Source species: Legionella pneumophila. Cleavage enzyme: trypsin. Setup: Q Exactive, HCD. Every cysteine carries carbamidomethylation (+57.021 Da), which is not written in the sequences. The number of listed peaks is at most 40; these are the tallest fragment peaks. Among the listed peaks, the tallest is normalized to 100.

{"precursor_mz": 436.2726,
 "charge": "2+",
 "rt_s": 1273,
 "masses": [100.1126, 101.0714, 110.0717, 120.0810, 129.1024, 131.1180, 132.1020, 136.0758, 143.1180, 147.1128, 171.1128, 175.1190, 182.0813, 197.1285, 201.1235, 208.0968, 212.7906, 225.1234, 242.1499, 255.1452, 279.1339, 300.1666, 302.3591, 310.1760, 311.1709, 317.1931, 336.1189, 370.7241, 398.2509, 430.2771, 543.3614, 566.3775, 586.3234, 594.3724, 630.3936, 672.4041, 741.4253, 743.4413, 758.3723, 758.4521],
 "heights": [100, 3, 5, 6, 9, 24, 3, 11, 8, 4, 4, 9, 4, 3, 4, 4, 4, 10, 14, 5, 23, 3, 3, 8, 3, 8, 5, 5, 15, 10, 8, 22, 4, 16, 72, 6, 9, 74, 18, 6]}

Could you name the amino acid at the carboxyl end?
Arginine, symbol R.

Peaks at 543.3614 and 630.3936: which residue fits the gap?
The gap comes to 87.0322. The residue that fits is serine (S), residue mass 87.0320.

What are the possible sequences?
LQSLIAAR
P(correct): 99%
Alternatives: nothing close

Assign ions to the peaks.
imm Q 101.0714
y1 175.1190
b2-NH3 225.1234
b2 242.1499
y3-NH3 300.1666
b3-H2O 311.1709
y3 317.1931
y7-H2O++ 370.7241
y4 430.2771
y5 543.3614
y6 630.3936
y7-NH3 741.4253
y7 758.4521

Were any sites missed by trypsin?
Zero missed sites.

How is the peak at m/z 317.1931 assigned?
The annotation at m/z 317.1931 is y3, which stands for the last 3 residues (AAR), charge 1+.

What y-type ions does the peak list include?
y1, y3, y4, y5, y6 and y7.